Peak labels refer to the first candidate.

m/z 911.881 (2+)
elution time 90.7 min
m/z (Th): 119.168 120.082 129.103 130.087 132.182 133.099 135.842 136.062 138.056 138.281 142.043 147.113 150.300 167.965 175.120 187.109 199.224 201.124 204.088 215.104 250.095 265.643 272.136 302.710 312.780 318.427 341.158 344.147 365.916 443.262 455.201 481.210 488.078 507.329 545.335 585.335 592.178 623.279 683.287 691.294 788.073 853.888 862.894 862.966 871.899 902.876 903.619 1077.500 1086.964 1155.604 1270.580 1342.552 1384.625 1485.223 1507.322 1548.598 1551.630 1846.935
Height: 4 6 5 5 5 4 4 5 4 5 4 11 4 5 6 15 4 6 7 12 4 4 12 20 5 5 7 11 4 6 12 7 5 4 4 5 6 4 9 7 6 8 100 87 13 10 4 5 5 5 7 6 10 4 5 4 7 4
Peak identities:
* 120.08 = immonium F
* 129.10 = y1-18
* 130.09 = y1-17
* 147.11 = y1
* 272.14 = b2
* 341.16 = b3-98
* 455.20 = b4-98
* 481.21 = y4
* 683.29 = y6
* 862.89 = p-98^2+
* 902.88 = p-18^2+
* 1270.58 = y11
* 1342.55 = b11
* 1384.63 = y12
* 1551.63 = y13
What it could be:
1. RDS[Phospho]NPFTEIAMSSC[Carbamidomethyl]K (very likely, 90%)
Calculated monoisotopic mass: 1821.7427 Da
Share of listed intensity explained: 39%
Bond coverage: 6 of 14
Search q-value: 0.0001
Measured neutral mass: 1821.747 Da

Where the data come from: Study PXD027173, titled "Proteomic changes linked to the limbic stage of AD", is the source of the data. The sample under study is from Homo sapiens. Sample conditions: material: brain tissue, perirhinal cortex; clinical group: Alzheimer's disease (Braak stage III-IV); extract: Fe(III)-IMAC phosphopeptide enrichment. Digestion of the proteins employed trypsin. How were the spectra acquired? On Q Exactive HF, using HCD.